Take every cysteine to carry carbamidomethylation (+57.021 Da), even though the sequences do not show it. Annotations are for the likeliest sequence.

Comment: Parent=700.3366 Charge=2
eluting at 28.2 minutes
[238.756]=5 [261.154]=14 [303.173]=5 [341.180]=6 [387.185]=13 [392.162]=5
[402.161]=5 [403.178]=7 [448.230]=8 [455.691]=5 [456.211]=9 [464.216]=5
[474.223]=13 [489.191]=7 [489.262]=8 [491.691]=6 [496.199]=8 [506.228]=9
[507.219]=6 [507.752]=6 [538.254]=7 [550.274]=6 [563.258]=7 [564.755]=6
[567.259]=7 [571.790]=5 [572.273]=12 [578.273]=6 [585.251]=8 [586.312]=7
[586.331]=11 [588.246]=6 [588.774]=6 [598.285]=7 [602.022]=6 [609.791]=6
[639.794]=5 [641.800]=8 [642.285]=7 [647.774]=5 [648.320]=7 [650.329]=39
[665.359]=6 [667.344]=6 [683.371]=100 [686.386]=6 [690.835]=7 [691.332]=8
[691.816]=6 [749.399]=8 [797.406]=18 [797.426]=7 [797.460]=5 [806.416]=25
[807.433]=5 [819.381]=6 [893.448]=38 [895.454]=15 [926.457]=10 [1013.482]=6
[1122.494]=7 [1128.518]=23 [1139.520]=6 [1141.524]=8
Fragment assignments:
y2+	261.154
y4+	489.262
y5+	586.312
y6+	683.371
y7+	797.406
y8+	926.457
y9+	1013.482
y10+	1128.518
y10++	564.755
b4+	387.185
b5+	474.223
b11+	1139.520
y6-H2O+	665.359
b5-H2O+	456.211
b6-H2O+	585.251
b11-NH3+	1122.494
parent-H2O++	691.332
parent-NH3++	691.816
internal SIDS	403.178
Best candidate: ASIDSENPPDLNK, 99%
Calculated monoisotopic mass: 1398.6627 Da
Error: -2.9 ppm
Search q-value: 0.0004
Source protein: DNA-dependent protein kinase catalytic subunit (PRKDC, P78527)
Protein positions: 3017-3029
Protein's organism: Homo sapiens
Neutral mass: 1398.659 Da
Specificity: one end was not made by the enzyme

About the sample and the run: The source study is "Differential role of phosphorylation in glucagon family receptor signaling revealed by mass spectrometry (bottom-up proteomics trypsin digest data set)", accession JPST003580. Derived from Homo sapiens. Sample details: strain: FreeStyle 293-F; material: cells; treatment: glucagon (1-29); dose: 1 µM; time: 10 min. The enzyme used for digestion was trypsin.